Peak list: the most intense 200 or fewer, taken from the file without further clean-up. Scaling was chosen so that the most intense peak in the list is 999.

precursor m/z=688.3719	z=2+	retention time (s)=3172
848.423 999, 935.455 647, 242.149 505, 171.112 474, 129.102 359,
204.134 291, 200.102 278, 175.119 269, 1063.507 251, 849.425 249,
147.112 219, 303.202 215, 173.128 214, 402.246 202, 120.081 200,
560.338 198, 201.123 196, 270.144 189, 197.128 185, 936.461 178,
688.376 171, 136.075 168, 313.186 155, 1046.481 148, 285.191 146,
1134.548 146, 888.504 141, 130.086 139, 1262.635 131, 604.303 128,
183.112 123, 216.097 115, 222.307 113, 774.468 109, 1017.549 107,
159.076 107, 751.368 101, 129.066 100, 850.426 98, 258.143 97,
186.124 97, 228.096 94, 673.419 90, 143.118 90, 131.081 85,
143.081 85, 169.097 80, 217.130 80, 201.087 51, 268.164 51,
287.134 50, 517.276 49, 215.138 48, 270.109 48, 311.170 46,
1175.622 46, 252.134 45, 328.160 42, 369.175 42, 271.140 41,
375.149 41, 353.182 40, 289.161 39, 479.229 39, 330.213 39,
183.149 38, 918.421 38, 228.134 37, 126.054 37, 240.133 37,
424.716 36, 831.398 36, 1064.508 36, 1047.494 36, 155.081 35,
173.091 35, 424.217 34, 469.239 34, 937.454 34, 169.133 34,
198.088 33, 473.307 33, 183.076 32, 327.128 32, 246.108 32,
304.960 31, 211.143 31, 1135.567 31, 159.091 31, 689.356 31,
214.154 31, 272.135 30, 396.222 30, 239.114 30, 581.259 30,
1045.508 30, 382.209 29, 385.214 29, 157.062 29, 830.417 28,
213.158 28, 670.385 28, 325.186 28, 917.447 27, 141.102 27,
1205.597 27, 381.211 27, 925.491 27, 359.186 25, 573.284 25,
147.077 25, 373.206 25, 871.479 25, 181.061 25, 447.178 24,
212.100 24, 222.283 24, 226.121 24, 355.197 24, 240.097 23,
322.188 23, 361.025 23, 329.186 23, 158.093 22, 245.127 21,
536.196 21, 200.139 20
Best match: ISSAENTISAVVGK
Assignment confidence: very high, 99%
Also possible: none found
Calculated mass: 1374.7355 Da
Precursor mass error: -4.5 ppm
Share of listed intensity explained: 28%
Cleavages seen: 10 of 13
From protein: WD repeat-containing protein 19 (Wdr19, Q3UGF1)
Species: Mus musculus
Labelled peaks: 129.102 y1-18 | 204.134 y2 | 147.112 y1 | 303.202 y3 | 173.128 a2 | 560.338 y6 | 201.123 b2 | 270.144 b3-18 | 688.376 precursor(2+) | 285.191 y3-18 | 888.504 y9 | 130.086 y1-17 | 183.112 b2-18 | 774.468 y8 | 1017.549 y10 | 258.143 int(SAV) | 186.124 y2-18 | 228.096 int(SSA-18) | 673.419 y7 | 1175.622 y12 | 375.149 int(SSAE) | 240.133 int(SAV-18) | 473.307 y5 | 246.108 int(SSA) | 373.206 int(TISA) | 871.479 y9-17
Probably mixed in: LGAAQSPFSDLNR, 2+, precursor 688.35. Ions: 171.112 b2 | 175.119 y1 | 242.149 b3 | 289.161 y2 | 313.186 b4 | 402.246 y3 | 604.303 y5 | 751.368 y6 | 848.423 y7 | 935.455 y8 | 1063.507 y9 | 1134.548 y10

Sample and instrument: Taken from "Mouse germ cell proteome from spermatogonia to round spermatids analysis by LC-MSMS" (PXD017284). Sample species: Mus musculus. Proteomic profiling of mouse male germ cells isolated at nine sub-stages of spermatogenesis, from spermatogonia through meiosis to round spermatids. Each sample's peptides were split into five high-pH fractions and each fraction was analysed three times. Sample conditions: material: male germ cells; fraction: fraction 3. Digest: trypsin. Tandem mass spectra were obtained on Q Exactive HF by means of HCD fragmentation.